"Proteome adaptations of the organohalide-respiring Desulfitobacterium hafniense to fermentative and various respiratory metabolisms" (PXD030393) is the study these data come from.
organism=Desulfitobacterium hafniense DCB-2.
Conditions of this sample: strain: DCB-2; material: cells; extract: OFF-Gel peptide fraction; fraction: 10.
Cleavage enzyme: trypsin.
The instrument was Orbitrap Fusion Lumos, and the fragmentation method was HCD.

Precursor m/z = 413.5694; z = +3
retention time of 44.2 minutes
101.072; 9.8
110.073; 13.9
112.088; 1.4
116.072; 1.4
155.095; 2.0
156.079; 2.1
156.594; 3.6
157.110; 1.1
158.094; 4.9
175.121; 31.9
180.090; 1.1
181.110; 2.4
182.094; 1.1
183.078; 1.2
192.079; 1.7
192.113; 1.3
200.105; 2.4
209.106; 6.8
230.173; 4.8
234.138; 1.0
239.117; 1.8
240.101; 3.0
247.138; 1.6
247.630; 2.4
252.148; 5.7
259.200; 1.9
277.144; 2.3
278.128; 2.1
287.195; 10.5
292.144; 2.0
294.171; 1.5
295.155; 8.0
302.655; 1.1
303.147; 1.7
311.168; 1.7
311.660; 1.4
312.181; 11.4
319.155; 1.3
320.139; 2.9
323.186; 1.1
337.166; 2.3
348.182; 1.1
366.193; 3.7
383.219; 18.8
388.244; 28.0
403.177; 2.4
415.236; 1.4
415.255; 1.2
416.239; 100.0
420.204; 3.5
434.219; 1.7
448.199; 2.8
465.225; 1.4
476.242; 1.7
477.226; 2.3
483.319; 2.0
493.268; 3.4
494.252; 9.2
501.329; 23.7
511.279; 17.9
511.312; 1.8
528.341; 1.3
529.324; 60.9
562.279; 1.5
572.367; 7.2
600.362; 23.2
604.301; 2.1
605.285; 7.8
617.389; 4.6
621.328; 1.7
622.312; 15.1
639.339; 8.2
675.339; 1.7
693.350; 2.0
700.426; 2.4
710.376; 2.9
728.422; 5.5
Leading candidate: [TMT6plex]-GELAQQAHR (confidence 99%)
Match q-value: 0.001
What each peak is: Imm-Q 101.07, Imm-H 110.07, Imm-R-NH3 112.09, y2++ 156.59, y1-H2O 157.11, y1-NH3 158.09, y1 175.12, internal-AH-CO 181.11, y3++ 192.11, internal-AQ 200.11, internal-AH 209.11, cleaved tag 230.17, y4-NH3++ 247.63, a1 259.20, b1 287.20, y2-H2O 294.17, y2-NH3 295.16, y5-NH3++ 311.66, y2 312.18, internal-QAH 337.17, y3-NH3 366.19, y3 383.22, a2 388.24, b2 416.24, internal-QQAH 465.23, y4-H2O 493.27, y4-NH3 494.25, a3 501.33, y4 511.28, b3-H2O 511.31, b3 529.32, a4 572.37, b4 600.36, y5-NH3 622.31, y5 639.34, y6-NH3 693.35, a5 700.43, y6 710.38, b5 728.42